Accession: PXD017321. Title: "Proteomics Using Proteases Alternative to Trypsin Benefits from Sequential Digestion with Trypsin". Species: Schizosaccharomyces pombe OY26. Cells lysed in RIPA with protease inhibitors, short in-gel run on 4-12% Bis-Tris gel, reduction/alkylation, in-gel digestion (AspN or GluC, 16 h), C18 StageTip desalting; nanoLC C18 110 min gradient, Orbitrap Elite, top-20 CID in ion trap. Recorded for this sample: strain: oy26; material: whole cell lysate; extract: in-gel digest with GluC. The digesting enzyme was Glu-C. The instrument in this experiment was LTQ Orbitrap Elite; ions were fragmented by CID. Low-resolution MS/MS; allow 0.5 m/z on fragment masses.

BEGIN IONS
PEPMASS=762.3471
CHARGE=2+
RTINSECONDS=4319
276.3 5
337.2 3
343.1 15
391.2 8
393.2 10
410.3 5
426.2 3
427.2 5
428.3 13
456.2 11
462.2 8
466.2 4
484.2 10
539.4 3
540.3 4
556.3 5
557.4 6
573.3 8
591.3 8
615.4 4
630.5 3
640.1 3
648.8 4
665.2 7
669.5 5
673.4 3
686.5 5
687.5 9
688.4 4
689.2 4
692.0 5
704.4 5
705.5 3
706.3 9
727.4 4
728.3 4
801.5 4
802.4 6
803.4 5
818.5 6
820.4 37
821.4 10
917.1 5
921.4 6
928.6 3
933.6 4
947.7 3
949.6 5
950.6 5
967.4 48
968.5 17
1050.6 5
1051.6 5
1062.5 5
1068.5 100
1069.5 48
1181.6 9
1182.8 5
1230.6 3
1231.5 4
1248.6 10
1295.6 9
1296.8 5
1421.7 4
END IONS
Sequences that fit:
1. IDNITFNDEADKE	99%
Monoisotopic mass: 1522.6787 Da | Precursor error: +0.6 ppm | Share of listed intensity explained: 76% | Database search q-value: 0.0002 | From protein: 25S rRNA (cytosine-C(5))-methyltransferase nop2 (nop2, O94268) | Residues: 574-586 | Organism: Schizosaccharomyces pombe | Neutral mass: 1522.680 Da
Fragment annotation:
y2	276.3
y3	391.2
y4	462.2
y5	591.3
y6	706.3
y7	820.4
y8	967.4
y8(2+)	484.2
y9	1068.5
y10	1181.6
y11	1295.6
b3	343.1
b4	456.2
b5	557.4
b6	704.4
b7	818.5
b9	1062.5
b11	1248.6
y5-18	573.3
y7-18	802.4
b5-18	539.4
b5-17	540.3
b6-18	686.5
b6-17	687.5
b7-17	801.5
b11-18	1230.6
b11-17	1231.5
a4	428.3
y7 M+1	821.4
y8 M+1	968.5
y9 M+1	1069.5
y10 M+1	1182.8
y11 M+1	1296.8